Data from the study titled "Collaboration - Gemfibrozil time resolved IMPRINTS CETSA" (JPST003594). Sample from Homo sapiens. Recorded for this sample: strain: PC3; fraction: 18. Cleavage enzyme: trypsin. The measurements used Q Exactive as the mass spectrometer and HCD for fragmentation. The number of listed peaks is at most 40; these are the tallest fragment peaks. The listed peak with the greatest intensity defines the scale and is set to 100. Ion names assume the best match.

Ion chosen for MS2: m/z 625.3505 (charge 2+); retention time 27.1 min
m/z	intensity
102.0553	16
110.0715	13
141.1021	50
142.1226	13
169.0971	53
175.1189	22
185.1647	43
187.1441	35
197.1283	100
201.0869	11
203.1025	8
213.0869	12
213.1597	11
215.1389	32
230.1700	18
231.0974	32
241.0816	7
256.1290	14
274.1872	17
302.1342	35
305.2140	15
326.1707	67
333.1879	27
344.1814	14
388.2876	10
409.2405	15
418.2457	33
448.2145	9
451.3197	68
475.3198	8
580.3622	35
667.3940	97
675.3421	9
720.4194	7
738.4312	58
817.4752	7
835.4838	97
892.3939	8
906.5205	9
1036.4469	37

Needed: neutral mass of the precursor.
1248.686 Da, where the mass equals 2 times (m/z − 1.00728).

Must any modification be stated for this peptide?
Yes, as follows: a TMTpro tag on K9.

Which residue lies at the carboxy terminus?
Lysine (K).

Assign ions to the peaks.
y1 +K[TMTpro] (451.3197) | y2 +E (580.3622) | y3 +S (667.3940) | y4 +A (738.4312) | y5 +P (835.4838) | y5++ (418.2457) | y6 +A (906.5205) | b2 +IT (215.1389) | b3 +E (344.1814) | y4-H2O (720.4194) | y5-H2O (817.4752) | y5-H2O++ (409.2405) | b2-H2O (197.1283) | b3-H2O (326.1707) | a2 (187.1441) | internal AP-CO (141.1021) | internal AP (169.0971) | internal EA (201.0869) | internal TE-CO (203.1025) | internal TE-H2O (213.0869) | internal TE (231.0974) | internal PAS (256.1290) | internal TEA (302.1342) | imm(E) (102.0553) | tag ion (305.2140)

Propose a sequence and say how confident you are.
- ITEAPASEK[TMTpro], confident

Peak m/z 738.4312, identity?
m/z 738.4312, ion y4, the last 4 residues (ASEK), charge 1+.

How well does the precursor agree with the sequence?
A theoretical m/z of 625.3516 puts the error at -1.7 ppm.